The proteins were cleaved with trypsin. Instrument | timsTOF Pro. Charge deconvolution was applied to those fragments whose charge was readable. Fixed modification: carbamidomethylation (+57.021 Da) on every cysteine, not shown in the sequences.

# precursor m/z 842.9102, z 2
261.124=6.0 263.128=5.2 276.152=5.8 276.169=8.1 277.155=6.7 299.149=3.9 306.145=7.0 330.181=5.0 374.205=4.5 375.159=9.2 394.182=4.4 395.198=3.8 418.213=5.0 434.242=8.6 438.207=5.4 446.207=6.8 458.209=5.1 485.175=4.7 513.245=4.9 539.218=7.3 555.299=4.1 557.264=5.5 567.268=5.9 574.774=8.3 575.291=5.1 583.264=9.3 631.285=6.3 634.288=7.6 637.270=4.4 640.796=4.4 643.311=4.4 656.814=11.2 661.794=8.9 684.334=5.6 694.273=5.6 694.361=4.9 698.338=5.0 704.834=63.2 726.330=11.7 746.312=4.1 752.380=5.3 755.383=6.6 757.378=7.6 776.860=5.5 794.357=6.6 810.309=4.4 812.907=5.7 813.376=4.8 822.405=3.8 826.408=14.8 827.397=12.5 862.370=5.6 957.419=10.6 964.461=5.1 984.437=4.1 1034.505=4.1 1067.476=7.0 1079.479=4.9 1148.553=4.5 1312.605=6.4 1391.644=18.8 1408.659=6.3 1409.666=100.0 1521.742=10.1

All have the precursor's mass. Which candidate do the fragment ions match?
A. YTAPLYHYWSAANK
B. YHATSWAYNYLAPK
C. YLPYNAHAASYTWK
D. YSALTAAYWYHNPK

Candidate C: YLPYNAHAASYTWK.

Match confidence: 0.99
Annotated peaks: 277.155 is b2; 374.205 is b3; 394.182 is internal NAHA; 434.242 is y3; 574.774 is y10^2; 583.264 is internal PYNAH; 634.288 is b5-17; 684.334 is y5; 704.834 is y12^2; 752.380 is y13-18^2; 755.383 is y6; 826.408 is y7; 1034.505 is y9; 1148.553 is y10; 1391.644 is y12-17; 1408.659 is y12; 1521.742 is y13